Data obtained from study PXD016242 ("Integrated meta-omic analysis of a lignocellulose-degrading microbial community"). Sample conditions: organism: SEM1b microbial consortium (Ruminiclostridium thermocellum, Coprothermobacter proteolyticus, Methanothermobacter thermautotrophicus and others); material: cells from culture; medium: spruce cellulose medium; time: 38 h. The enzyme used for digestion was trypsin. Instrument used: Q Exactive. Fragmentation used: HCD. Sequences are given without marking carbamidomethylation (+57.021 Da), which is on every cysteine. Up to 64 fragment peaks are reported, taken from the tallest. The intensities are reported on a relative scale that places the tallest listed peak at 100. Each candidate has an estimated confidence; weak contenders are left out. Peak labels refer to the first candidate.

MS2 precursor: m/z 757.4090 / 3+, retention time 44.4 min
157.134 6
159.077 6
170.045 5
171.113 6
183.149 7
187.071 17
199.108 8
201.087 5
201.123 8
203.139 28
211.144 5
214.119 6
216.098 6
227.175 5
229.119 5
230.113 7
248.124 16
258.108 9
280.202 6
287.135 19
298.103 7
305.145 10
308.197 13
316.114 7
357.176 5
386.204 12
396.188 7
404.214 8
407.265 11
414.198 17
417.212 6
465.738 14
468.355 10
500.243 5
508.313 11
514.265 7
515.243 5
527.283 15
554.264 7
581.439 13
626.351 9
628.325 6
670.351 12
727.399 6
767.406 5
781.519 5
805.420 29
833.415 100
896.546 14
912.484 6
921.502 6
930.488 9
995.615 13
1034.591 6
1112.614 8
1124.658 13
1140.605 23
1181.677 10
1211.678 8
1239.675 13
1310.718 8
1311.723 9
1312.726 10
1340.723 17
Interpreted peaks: y2 +TQ 248.124; y3 +G 305.145; y4 +V 404.214; y9 930.488; b4 500.243; b6 +LG 670.351; b7 +Y 833.415; b7++ 417.212; b8++ +P 465.738; b9++ +P 514.265; b10 +L 1140.605; b11 +V 1239.675; b12 +T 1340.723; y2-H2O 230.113; y3-H2O 287.135; y4-H2O 386.204; y6-NH3 628.325; y9-H2O 912.484; a7 805.420; a10 1112.614; a11 1211.678; a12 1312.726; int. GT 159.077; int. LG 171.113; int. PL-CO 183.149; int. TP 199.108; int. VT 201.123; int. PL 211.144; int. SQ 216.098; int. DL 229.119; int. PPL 308.197; int. PPLV 407.265; int. PTSQ 414.198; int. PPLVT 508.313; int. PTSQI 527.283; int. PTSQIV 626.351
Candidates:
1) VREDLGYPPLVTPTSQIVGTQ (prob. 99%)
Modified residues: none
Elemental formula: C101H164N26O33
Monoisotopic mass: 2269.1954 Da
Precursor mass error: +4.3 ppm
Intensity explained: 66%
Precursor neutral mass: 2269.205 Da
Termini: one end was not made by the enzyme
Order not shown by the fragments: V1-D4, L5-G6, P13-I17, T20-Q21